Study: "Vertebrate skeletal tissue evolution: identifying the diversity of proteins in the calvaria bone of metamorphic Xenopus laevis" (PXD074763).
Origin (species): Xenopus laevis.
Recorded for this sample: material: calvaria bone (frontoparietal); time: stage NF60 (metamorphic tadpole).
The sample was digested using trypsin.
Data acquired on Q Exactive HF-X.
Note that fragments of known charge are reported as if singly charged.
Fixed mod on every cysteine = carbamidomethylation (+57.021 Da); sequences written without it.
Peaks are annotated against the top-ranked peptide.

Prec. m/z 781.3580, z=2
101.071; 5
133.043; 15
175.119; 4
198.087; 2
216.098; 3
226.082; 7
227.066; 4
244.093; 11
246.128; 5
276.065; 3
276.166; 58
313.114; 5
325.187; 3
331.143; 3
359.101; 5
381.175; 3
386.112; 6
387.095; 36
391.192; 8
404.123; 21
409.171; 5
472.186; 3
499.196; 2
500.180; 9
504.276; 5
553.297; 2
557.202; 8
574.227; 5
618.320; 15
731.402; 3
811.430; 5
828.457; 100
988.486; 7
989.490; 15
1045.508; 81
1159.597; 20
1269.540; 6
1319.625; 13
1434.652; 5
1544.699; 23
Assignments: 175.119 y1 +R; 276.166 y2 +T; 391.192 y3 +D; 504.276 y4 +L; 618.320 y5 +N; 731.402 y6 +I; 828.457 y7 +P; 988.486 y8 +C; 1045.508 y9 +G; 244.093 b2 +QD; 404.123 b3 +C; 574.227 b5 +LG; 811.430 y7-17; 226.082 b2-18; 227.066 b2-17; 386.112 b3-18; 387.095 b3-17; 499.196 b4-18; 500.180 b4-17; 557.202 b5-17; 101.071 a1; 216.098 a2; 276.065 int. DC; 325.187 int. PIN; 331.143 int. CLG; 553.297 int. PINLD; 133.043 immonium C(cam)
Call: QDCLGCPINLDTR (confidence 99%)
Modifications: only the fixed ones
Precursor mass error: -0.6 ppm
Share of listed intensity explained: 79%
Backbone bonds with an ion: 11 of 12
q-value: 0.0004
From protein: T-kininogen 1 isoform X1 (kng1.S, A0A8J1KTU5)
Residues: 139-151
Measured neutral mass: 1560.701 Da